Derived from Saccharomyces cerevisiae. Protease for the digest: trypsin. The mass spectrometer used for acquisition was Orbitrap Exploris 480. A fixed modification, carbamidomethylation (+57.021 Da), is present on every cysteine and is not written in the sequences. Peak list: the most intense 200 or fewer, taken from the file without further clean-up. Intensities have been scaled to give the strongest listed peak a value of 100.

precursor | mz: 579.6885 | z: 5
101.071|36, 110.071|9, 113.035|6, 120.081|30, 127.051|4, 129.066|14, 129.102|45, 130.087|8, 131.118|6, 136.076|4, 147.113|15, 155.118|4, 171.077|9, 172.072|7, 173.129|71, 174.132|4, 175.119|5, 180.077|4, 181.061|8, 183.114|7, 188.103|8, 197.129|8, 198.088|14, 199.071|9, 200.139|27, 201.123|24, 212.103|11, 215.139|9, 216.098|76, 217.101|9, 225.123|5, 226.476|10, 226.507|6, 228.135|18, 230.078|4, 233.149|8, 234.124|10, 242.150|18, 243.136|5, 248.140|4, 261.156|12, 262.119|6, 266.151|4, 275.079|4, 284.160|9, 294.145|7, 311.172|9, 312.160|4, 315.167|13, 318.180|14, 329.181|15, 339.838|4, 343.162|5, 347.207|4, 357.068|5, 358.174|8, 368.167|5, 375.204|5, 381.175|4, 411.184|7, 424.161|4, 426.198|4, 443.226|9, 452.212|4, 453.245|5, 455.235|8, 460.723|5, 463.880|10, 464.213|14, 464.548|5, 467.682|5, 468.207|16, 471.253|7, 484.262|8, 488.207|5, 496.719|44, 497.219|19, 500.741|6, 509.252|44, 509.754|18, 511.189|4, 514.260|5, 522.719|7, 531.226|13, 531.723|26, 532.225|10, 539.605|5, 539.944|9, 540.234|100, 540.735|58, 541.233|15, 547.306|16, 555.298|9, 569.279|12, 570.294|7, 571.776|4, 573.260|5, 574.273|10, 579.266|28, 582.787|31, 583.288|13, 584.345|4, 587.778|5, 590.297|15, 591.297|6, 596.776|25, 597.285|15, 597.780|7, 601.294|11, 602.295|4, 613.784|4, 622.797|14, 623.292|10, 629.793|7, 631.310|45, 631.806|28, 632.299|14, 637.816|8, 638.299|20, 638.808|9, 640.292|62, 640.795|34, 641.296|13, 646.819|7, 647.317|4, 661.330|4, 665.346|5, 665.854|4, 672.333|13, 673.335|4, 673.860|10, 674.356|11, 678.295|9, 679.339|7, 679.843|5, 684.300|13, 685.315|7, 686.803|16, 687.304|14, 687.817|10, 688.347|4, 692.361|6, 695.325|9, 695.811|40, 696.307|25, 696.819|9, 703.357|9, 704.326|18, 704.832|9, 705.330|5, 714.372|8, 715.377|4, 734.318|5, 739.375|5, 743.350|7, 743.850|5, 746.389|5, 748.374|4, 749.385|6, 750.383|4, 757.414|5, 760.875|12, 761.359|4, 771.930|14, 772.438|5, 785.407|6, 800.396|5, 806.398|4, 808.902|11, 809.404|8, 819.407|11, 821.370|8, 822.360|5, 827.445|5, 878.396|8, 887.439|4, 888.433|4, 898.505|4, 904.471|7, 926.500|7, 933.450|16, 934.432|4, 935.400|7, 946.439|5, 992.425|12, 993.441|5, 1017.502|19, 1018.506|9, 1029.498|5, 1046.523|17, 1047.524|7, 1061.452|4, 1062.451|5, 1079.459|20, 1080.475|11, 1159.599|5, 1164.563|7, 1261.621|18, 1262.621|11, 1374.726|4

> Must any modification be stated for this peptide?
The answer is no.

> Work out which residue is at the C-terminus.
Lysine, written K.

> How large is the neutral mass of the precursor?
Evaluating 5 × (m/z − 1.00728) gives 2893.406 Da.

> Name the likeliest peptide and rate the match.
TNINFASGVKNDILQSLSGGGHDNHGNK
Estimated confidence: confident, 99%
Other candidates: nothing close

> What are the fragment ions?
101.071 = imm(Q), 110.071 = imm(H), 120.081 = imm(F), 129.102 = y1-18, 130.087 = y1-17, 147.113 = y1, 172.072 = int GN, 173.129 = int SL-28, 174.132 = int SL-28 isotope, 183.114 = int SL-18, 188.103 = a2, 198.088 = b2-18, 199.071 = b2-17, 200.139 = int NI-28, 201.123 = int SL, 216.098 = b2, 217.101 = b2 isotope, 228.135 = int NI, 230.078 = int ND, 234.124 = int NF-28, 242.150 = int LQ, 261.156 = y2, 262.119 = int NF, 311.172 = b3-18, 312.160 = b3-17, 315.167 = int ASGV, 318.180 = y3, 329.181 = b3, 343.162 = int NDI, 358.174 = int KND, 375.204 = int INF, 411.184 = y7^2, 426.198 = b4-17, 443.226 = b4, 455.235 = y4, 468.207 = y9^2, 471.253 = int KNDI, 488.207 = y10-17^2, 496.719 = y10^2, 497.219 = y10^2 isotope, 531.226 = y11-18^2, 531.723 = y11-17^2, 532.225 = y11-17^2 isotope, 540.234 = y11^2, 540.735 = y11^2 isotope, 541.233 = y11^2 2nd isotope, 569.279 = y5, 573.260 = b5-17, 587.778 = y12-18^2, 590.297 = b5, 591.297 = b5 isotope, 596.776 = y12^2, 622.797 = b12-17^2, 631.310 = b12^2, 640.292 = y13^2, 640.795 = y13^2 isotope, 641.296 = y13^2 2nd isotope, 661.330 = b6, 679.339 = b13-17^2, 679.843 = b13-17^2 isotope, 684.300 = y6, 695.325 = y14-18^2, 695.811 = y14-17^2, 696.307 = y14-17^2 isotope, 704.326 = y14^2, 704.832 = y14^2 isotope, 705.330 = y14^2 2nd isotope, 748.374 = b7, 760.875 = y15^2, 808.902 = y16-17^2, 809.404 = y16-17^2 isotope, 821.370 = y7, 878.396 = y8, 887.439 = b9-17, 935.400 = y9, 992.425 = y10, 1061.452 = y11-18, 1062.451 = y11-17, 1079.459 = y11, 1261.621 = b12, 1262.621 = b12 isotope

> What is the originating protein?
Cell division control protein 53 (CDC53, Q12018), residues 700 to 727.

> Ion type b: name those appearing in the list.
b2, b3, b4, b5, b6, b7 and b12.